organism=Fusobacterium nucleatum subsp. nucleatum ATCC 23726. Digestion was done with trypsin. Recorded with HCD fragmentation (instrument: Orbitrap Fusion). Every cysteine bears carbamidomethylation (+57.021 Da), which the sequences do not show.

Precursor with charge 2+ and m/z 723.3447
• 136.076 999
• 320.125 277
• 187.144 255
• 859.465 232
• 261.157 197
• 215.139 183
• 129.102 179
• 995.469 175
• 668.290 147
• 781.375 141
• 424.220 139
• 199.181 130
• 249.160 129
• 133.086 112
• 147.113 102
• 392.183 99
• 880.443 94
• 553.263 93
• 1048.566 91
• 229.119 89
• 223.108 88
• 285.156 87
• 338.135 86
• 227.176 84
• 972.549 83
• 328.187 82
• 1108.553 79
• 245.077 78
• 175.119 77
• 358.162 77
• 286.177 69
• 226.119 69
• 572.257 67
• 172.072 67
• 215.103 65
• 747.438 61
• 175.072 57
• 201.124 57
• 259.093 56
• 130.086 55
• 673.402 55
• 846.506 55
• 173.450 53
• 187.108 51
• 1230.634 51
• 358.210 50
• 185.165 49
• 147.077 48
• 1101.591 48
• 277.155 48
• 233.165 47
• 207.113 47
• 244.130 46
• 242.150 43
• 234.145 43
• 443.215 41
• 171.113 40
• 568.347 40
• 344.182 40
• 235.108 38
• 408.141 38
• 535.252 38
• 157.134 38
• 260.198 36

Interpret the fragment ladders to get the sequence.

The uncharged mass of the precursor at m/z 723.3447 (2+) is 1444.675 Da.

y ions: C-terminus first, starting mass water plus a proton (19.018):
y1 147.113: +128.095 = K
y2 261.157: +114.044 = N
y3 424.220: +163.063 = Y
y4 553.263: +129.043 = E
y5 668.290: +115.027 = D
y6 781.375: +113.085 = L/I
y7 880.443: +99.068 = V
y8 995.469: +115.026 = D
y9 1108.553: +113.084 = L/I
From: last y ion; to: whole peptide (MH+); difference: 337.13 = residues left unassigned

b series, N-terminal end first, starting from the mass of a proton (1.007):
b2 175.072: +174.065 = perhaps S + S
b3 338.135: +163.063 = Y

The steps fix [174.065]YLDVLDEYNK, where a mass stands for residues that they leave open. Read L as L or I.

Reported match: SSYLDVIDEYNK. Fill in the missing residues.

174.065: SS, 174.064 by calculation
Peptide mass: 1444.672 Da (calculated).

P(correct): 0.99
Interpreted peaks: 147.113 -> y(1); 261.157 -> y(2); 424.220 -> y(3); 553.263 -> y(4); 668.290 -> y(5); 781.375 -> y(6); 880.443 -> y(7); 995.469 -> y(8); 1108.553 -> y(9); 175.072 -> b(2); 338.135 -> b(3); 129.102 -> y(1)-H2O; 130.086 -> y(1)-NH3; 244.130 -> y(2)-NH3; 535.252 -> y(4)-H2O; 320.125 -> b(3)-H2O; 147.077 -> a(2); 187.108 -> internal DV-CO; 201.124 -> internal LD-CO; 215.103 -> internal DV; 229.119 -> internal LD; 245.077 -> internal DE; 249.160 -> internal YL-CO; 277.155 -> internal YL; 328.187 -> internal LDV; 358.162 -> internal IDE; 392.183 -> internal YLD; 408.141 -> internal DEY; 443.215 -> internal DVID; 136.076 -> immonium Y
Probable second peptide in the scan: TLEEIGEALNVTR, 2+, precursor 722.89. Ions: 175.119 -> y(1); 215.139 -> b(2); 344.182 -> b(3); 673.402 -> y(6); 859.465 -> y(8); 972.549 -> y(9); 1101.591 -> y(10); 1230.634 -> y(11)